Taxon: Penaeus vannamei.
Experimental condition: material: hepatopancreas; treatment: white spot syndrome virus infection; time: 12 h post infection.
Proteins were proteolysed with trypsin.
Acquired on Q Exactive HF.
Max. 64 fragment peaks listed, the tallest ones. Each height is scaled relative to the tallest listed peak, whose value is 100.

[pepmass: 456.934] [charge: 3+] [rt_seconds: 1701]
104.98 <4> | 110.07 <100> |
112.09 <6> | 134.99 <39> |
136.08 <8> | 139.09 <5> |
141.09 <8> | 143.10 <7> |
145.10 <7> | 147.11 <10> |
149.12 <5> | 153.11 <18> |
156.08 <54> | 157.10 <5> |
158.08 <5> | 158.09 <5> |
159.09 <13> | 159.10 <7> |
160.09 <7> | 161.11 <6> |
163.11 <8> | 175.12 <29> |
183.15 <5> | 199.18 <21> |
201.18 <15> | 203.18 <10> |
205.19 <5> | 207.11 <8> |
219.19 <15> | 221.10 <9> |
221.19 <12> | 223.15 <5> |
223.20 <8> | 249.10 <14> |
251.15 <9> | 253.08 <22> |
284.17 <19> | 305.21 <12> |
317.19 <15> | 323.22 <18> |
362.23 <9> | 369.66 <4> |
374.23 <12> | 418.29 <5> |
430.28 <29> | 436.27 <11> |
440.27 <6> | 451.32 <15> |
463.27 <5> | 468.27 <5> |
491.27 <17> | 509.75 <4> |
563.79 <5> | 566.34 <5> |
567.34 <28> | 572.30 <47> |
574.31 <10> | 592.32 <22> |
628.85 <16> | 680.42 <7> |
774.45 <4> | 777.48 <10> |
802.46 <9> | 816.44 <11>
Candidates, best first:
- (+304.21)-GETPLHLAAR | 0.99
Monoisotopic mass: 1367.7828 Da | Share of listed intensity explained: 36% | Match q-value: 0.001 | Source protein: Ankyrin-2-like (C7M84_009642, A0A423T6A9)
Marked peaks:
m/z 110.07: Imm-H
m/z 112.09: Imm-R-NH3
m/z 158.09: y1-NH3
m/z 175.12: y1
m/z 284.17: y5++
m/z 317.19: y3
m/z 362.23: b1
m/z 430.28: y4
m/z 491.27: b2
m/z 567.34: y5
m/z 574.31: b3-H2O
m/z 592.32: b3
m/z 680.42: y6
m/z 777.48: y7
m/z 802.46: b5